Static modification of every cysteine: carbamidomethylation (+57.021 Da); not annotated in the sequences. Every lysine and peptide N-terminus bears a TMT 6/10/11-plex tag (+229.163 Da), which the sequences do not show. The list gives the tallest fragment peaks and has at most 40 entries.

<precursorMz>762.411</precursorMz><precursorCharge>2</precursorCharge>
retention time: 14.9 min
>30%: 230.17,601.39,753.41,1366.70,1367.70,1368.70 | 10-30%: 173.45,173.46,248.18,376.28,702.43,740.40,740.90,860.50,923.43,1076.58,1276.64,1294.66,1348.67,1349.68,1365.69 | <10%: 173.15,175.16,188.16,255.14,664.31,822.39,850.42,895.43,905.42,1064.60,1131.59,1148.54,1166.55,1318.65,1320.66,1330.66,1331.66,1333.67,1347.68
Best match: W(+31.99)SEGTTPQK 90%
Modifications: dioxidation on W1; Formula: C61[13C]8H108N14[15N]2O22; Monoisotopic mass: 1522.8033 Da; Matched intensity: 43%; Cleavages seen: 5 of 8; Protein: Calcium-binding tyrosine phosphorylation-regulated protein (CABYR, O75952); Position in protein: 70-78; Protein's organism: Homo sapiens
Peak identities: whole tag = 230.17; y1 = 376.28; y3 = 601.39; b3 = 664.31; y4 = 702.43; precursor-H2O++ = 753.41; b5 = 822.39; y6 = 860.50; a6 = 895.43; b6-H2O = 905.42; b6 = 923.43; y8 = 1076.58; b8 = 1148.54

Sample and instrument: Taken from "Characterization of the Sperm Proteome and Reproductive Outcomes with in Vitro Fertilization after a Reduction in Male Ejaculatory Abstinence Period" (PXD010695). Sample organism: Homo sapiens. Recorded for this sample: material: sperm from semen; clinical group: normal. The protease used was trypsin. Fragmentation was carried out by HCD, with Orbitrap Fusion as the instrument.